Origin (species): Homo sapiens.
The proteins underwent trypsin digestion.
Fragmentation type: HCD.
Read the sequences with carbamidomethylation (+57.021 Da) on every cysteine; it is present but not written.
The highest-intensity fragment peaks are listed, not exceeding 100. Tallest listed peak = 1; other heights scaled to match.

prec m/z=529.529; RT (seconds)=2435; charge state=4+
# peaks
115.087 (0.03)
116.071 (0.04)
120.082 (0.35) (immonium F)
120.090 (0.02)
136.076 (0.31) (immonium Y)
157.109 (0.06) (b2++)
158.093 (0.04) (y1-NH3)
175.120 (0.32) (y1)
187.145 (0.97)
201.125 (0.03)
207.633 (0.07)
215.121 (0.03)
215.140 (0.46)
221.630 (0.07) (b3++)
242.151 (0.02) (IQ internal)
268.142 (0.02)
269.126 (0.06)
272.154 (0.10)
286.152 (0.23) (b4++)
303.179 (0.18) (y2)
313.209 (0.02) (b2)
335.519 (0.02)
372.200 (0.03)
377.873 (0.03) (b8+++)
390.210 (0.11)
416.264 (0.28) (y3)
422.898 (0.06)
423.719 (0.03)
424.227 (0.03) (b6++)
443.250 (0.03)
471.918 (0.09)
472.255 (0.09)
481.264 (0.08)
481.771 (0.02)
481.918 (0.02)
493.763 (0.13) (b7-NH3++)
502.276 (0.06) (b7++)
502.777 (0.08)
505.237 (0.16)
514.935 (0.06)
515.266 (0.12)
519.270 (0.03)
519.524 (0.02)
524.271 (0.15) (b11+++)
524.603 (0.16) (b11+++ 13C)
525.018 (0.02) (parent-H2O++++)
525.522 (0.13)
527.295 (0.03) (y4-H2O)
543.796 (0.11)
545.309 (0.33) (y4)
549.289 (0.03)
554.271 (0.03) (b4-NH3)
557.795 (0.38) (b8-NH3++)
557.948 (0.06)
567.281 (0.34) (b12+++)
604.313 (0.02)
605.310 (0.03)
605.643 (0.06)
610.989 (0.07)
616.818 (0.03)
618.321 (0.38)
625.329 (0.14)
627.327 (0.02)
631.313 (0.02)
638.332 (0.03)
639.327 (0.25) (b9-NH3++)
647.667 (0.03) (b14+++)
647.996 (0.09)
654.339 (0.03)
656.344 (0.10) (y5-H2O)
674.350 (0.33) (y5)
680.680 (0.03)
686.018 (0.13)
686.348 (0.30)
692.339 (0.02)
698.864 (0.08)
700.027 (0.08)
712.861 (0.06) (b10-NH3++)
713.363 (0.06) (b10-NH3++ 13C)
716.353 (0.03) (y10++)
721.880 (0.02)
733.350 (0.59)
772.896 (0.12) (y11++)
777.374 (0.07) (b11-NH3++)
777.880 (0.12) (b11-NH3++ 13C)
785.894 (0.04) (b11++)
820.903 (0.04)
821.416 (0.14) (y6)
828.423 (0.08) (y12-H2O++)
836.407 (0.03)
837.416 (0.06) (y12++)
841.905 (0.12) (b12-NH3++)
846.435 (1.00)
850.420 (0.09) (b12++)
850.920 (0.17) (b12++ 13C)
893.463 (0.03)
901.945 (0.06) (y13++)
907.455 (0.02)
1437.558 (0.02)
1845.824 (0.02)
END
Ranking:
  RREELYRQYFEEIQR - firm, 99%
Mods: none | Calculated monoisotopic mass: 2114.0657 Da | Intensity explained: 46% | Backbone bonds with an ion: 13 of 14 | Protein match: Nuclear receptor coactivator 5 (NCOA5, Q9HCD5) | Protein positions: 176-190 | Organism: Homo sapiens | Observed mass: 2114.087 Da | Order not fixed by the main ion series: none